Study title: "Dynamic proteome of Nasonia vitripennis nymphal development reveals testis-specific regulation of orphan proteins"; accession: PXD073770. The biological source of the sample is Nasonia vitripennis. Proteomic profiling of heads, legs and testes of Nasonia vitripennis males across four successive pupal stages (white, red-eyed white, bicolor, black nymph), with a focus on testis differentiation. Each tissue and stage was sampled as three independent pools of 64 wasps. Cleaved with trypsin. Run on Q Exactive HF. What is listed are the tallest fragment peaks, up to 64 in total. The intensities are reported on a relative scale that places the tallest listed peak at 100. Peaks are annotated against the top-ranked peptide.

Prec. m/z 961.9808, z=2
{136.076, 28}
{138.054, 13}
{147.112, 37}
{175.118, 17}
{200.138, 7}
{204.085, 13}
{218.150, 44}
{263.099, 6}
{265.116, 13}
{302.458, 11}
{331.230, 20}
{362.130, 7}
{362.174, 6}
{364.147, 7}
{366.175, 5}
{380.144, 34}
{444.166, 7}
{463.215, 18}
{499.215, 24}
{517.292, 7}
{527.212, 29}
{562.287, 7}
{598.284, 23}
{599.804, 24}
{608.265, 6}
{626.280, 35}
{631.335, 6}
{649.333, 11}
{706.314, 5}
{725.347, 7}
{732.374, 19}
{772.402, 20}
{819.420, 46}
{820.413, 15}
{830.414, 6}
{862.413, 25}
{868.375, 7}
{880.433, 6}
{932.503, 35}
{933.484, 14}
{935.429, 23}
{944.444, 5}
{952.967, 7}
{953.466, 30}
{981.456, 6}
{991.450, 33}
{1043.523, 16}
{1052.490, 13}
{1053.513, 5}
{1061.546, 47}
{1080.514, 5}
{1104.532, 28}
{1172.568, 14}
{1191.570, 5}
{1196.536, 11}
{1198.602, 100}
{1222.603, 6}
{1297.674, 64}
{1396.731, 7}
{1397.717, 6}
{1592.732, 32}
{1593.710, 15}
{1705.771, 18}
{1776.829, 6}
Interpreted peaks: 147.112 [y1 +K], 218.150 [y2 +A], 331.230 [y3 +I], 517.292 [y5 +GE], 631.335 [y6 +N], 732.374 [y7 +T], 819.420 [y8 +S], 932.503 [y9 +I], 1061.546 [y10 +E], 1198.602 [y11 +H], 599.804 [y11^2], 1297.674 [y12 +V], 649.333 [y12^2], 1396.731 [y13 +V], 772.402 [y14^2 +F], 880.433 [y16^2 +TD], 265.116 [b2 +YT], 380.144 [b3 +D], 527.212 [b4 +F], 626.280 [b5 +V], 725.347 [b6 +V], 862.413 [b7 +H], 991.450 [b8 +E], 1104.532 [b9 +I], 1191.570 [b10 +S], 1592.732 [b14], 1776.829 [b16 +IA], 200.138 [y2-18], 1043.523 [y10-18], 362.130 [b3-18], 608.265 [b5-18], 499.215 [a4], 598.284 [a5], 952.967 [prec-18^2], 953.466 [prec-17^2], 263.099 [internal DF], 364.147 [internal TDF], 366.175 [internal VHE], 463.215 [internal TDFV], 136.076 [imm(Y)]
Sequence: YTDFVVHEISTNGEIAK
Confidence in the match: near certain
Modified residues: none
Molecular formula: C86H131N21O29
Error: +2.5 ppm
Matched intensity: 79%
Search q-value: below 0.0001
Source protein: Pseudouridylate synthase 7 homolog (A0A7M7G4L4)
Protein's organism: Nasonia vitripennis
Order taken from the database: G13-E14